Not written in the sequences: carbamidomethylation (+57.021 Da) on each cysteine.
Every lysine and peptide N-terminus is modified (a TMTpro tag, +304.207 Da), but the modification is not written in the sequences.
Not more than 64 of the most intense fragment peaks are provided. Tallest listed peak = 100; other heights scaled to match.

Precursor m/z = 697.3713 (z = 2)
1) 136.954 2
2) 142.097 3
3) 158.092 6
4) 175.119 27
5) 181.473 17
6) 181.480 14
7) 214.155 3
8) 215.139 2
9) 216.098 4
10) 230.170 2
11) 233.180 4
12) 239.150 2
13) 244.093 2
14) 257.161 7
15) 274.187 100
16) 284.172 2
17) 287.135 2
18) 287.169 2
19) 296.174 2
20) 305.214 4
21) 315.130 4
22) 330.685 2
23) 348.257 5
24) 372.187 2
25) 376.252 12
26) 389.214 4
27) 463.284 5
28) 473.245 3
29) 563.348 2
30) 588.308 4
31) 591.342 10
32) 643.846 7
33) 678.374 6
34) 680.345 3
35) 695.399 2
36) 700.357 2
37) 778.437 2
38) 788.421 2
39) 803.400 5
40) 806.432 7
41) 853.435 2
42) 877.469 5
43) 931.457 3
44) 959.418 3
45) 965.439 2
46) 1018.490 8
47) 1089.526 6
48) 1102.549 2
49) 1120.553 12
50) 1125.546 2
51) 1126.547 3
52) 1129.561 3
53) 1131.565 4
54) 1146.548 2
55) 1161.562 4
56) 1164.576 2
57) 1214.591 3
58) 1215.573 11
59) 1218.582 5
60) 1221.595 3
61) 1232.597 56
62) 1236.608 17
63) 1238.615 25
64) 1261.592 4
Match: ASQSQAQDVR
Assignment confidence: 99%
Modifications: only the fixed ones | Calculated monoisotopic mass: 1392.7282 Da | Intensity explained: 52% | Backbone bonds with an ion: 9 of 9 | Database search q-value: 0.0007 | From protein: Isocitrate dehydrogenase [NAD] subunit, mitochondrial (Idh3b, Q91VA7) | Location: 34-43 | Species: Mus musculus | Specificity: one end was not made by the enzyme | Order not fixed by the main ion series: none
Peaks accounted for:
158.092,y1-NH3
175.119,y1
216.098,int(SQ)
244.093,int(QD)
257.161,y2-NH3
274.187,y2
287.135,int(SQA)
305.214,intact tag
315.130,int(AQD)
348.257,a1
372.187,y3-NH3
376.252,b1
389.214,y3
463.284,b2
563.348,a3
588.308,y5
591.342,b3
678.374,b4
778.437,a5
788.421,b5-H2O
803.400,y7
806.432,b5
877.469,b6
931.457,y8
1018.490,y9
1102.549,b8-H2O
1120.553,b8

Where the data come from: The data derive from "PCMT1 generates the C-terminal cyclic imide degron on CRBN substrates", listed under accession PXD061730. Species listed for the study: Homo sapiens and Mus musculus. Proteins were digested with trypsin. The measurements used Orbitrap Eclipse as the mass spectrometer and HCD for fragmentation.